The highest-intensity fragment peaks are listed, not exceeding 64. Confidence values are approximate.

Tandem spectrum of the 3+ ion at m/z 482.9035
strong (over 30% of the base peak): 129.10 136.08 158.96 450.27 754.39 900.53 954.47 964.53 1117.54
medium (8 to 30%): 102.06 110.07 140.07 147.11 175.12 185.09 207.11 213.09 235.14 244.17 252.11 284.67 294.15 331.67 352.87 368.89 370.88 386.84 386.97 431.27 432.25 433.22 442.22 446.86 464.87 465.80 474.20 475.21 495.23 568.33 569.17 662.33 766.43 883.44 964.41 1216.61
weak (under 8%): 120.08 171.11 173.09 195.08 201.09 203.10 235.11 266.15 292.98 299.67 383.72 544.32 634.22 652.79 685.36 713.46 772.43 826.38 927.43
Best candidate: ETVYAEGEHAGRK
Confidence in the match: 0.99
Formula: C61H95N19O22
Theoretical neutral mass: 1445.6899 Da
Error: -0.9 ppm
Share of listed intensity explained: 48%
Bond coverage: 8 of 12
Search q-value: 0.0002
From protein: DUF1512 domain-containing protein (NVIE_007830, A0A060HP75)
Residues: 243-255
Protein's organism: Nitrososphaera viennensis
Observed mass: 1445.689 Da
Matched peaks:
* 102.06 = a1+
* 110.07 = immonium H
* 129.10 = y1-H2O+
* 136.08 = immonium Y
* 147.11 = y1+
* 173.09 = internal AE-CO
* 201.09 = internal AE
* 203.10 = a2+
* 207.11 = internal YA-CO
* 213.09 = b2-H2O+
* 235.11 = internal YA
* 284.67 = y5++
* 431.27 = y4+
* 433.22 = y8-H2O++
* 442.22 = y8++
* 568.33 = y5+
* 754.39 = y7+
* 883.44 = y8+
* 954.47 = y9+
* 1117.54 = y10+
* 1216.61 = y11+

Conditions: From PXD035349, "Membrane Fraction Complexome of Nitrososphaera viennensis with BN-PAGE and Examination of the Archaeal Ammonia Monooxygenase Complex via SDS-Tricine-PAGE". Derived from Nitrososphaera viennensis EN76. Conditions of this sample: strain: EN76; material: membrane fraction; medium: freshwater medium with ammonium chloride and pyruvate; setting: continuous bioreactor culture; extract: n-dodecyl-beta-D-maltoside solubilised membrane proteins, gel bands. Cleavage enzyme: trypsin. Spectra from Q Exactive HF. Fragment m/z values are singly charged equivalents where a charge could be assigned, and as recorded otherwise.